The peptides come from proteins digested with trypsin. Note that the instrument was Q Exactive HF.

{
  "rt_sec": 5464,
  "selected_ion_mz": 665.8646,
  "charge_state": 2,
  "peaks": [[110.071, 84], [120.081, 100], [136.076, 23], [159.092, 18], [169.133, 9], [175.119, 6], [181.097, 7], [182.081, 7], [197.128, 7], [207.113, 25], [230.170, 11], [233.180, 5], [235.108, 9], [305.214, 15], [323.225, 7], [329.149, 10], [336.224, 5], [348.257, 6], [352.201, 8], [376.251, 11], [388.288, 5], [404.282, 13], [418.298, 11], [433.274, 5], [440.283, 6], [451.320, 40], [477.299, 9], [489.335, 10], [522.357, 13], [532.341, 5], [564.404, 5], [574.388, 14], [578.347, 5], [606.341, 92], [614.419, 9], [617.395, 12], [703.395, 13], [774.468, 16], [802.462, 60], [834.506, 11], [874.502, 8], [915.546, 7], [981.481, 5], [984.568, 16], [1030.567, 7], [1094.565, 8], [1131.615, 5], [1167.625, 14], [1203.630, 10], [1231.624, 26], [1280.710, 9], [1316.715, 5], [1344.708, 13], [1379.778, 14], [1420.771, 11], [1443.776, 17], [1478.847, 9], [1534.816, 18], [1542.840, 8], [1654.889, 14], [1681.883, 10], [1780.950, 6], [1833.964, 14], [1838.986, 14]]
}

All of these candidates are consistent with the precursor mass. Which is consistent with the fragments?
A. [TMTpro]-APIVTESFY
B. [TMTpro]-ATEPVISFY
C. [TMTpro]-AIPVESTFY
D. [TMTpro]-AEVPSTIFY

The peptide is [TMTpro]-ATEPVISFY (B).

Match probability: 99%
Peaks accounted for: imm F 120.08, b3+ 606.34, b5+ 802.46, imm Y 136.08, a5+ 774.47, b7-H2O+ 984.57, tag ion 305.21, b4+ 703.40, b1+ 376.25, y2+ 329.15, b2+ 477.30, b6+ 915.55, y1+ 182.08, a1+ 348.26, a3+ 578.35